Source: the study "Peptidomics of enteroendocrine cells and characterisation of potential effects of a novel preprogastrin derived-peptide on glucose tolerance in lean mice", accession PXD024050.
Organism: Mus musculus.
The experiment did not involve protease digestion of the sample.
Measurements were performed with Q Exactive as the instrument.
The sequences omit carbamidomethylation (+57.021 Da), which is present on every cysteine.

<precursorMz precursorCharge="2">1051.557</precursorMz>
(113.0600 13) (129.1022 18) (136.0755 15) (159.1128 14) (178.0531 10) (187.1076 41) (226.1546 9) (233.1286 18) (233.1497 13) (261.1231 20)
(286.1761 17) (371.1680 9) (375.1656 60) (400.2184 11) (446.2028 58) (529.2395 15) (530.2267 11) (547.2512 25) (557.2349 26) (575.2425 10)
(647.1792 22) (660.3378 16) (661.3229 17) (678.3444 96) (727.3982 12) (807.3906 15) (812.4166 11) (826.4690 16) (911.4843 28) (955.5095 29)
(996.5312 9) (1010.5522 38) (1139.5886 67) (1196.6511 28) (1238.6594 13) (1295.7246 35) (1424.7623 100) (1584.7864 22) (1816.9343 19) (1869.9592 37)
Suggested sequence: SVVPSPKVSDTVVEPYNATL
Chance of being right: 90%
Alternatives: nothing close
Molecular formula: C94H152N22O32 | Matched intensity: 65% | Bonds covered: 7 of 19 | Order not fixed by the main ion series: S1-V2, P4-D10, T11-V12, P15-A18, T19-L20
Fragment assignments:
- y(2), 233.1497
- y(6), 678.3444
- y(7), 807.3906
- y(17), 1816.9343
- b(2), 187.1076
- b(3), 286.1761
- b(10), 996.5312
- b(12), 1196.6511
- b(13), 1295.7246
- b(14), 1424.7623
- b(18), 1869.9592
- y(4)-H2O, 400.2184
- y(6)-H2O, 660.3378
- y(6)-NH3, 661.3229
- a(2), 159.1128
- int PK, 226.1546
- int PY-CO, 233.1286
- int PY, 261.1231
- int PYN, 375.1656
- int PYNA, 446.2028
- int PYNAT, 547.2512
- immonium Y, 136.0755